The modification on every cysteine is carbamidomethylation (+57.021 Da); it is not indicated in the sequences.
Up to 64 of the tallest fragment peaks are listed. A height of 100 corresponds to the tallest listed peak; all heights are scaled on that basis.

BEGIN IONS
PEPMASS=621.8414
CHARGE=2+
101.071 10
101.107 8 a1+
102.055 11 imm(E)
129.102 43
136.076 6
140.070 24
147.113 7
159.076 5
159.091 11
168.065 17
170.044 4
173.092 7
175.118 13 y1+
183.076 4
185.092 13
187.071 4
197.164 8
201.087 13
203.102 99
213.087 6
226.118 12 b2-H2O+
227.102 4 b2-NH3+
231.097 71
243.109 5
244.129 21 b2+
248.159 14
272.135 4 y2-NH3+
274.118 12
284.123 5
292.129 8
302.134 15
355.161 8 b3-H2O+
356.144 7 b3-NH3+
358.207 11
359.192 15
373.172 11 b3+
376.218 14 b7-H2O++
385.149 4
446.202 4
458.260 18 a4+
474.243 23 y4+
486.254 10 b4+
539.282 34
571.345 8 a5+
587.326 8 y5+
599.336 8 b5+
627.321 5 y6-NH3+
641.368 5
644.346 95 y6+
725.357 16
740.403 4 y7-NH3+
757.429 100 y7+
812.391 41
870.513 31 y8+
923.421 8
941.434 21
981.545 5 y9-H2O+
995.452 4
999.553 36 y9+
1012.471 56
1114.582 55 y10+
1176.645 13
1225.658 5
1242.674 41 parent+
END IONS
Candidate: KDEILGIANNR [99%]
Calculated mass: 1241.6728 Da | Error: -3.7 ppm | Intensity explained: 46% | Bonds covered: 8 of 10 | Protein: Fermitin family homolog 3 (FERMT3, Q86UX7) | Residues: 567-577 | Residues whose order the peaks leave open: A8-N10

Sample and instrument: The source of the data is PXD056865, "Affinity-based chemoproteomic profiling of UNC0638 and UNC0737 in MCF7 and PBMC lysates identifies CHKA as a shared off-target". Biological source: Homo sapiens. Sample conditions: strain: peripheral blood mononuclear cells; material: whole cell lysate; extract: affinity pull-down on immobilised UNC0965 (biotinylated UNC0638). Proteins were digested with trypsin. The mass spectrometer was Q Exactive. These are deconvoluted peaks, so an ion of higher charge, the precursor included, can appear at its 1+ m/z.